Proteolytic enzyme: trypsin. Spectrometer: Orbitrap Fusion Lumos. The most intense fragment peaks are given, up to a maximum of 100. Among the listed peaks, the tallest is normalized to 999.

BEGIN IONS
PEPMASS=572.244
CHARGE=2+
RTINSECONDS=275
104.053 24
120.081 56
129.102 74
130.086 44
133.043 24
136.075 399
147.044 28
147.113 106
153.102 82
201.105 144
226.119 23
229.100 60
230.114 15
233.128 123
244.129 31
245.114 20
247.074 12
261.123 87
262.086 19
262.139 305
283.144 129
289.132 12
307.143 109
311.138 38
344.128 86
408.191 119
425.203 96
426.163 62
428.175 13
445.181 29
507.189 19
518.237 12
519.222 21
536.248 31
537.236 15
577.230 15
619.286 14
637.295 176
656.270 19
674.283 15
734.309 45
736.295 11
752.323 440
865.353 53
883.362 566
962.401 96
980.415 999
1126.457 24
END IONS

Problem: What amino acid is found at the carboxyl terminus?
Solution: Lysine, K.

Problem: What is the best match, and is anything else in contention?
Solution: YPMDTQTC(cam)K
ID confidence: firm
Runners-up: n/a

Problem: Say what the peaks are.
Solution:
mz,ion
147.113,y(1)
307.143,y(2)
408.191,y(3)
536.248,y(4)
637.295,y(5)
752.323,y(6)
883.362,y(7)
980.415,y(8)
261.123,b(2)
507.189,b(4)
736.295,b(6)
129.102,y(1)-H2O
130.086,y(1)-NH3
289.132,y(2)-H2O
518.237,y(4)-H2O
519.222,y(4)-NH3
619.286,y(5)-H2O
734.309,y(6)-H2O
865.353,y(7)-H2O
962.401,y(8)-H2O
233.128,a(2)
201.105,internal-PM-CO
229.100,internal-PM
230.114,internal-TQ
247.074,internal-MD
262.086,internal-TC(cam)
344.128,internal-PMD
674.283,internal-PMDTQT
104.053,imm. M
133.043,imm. C(cam)
136.075,imm. Y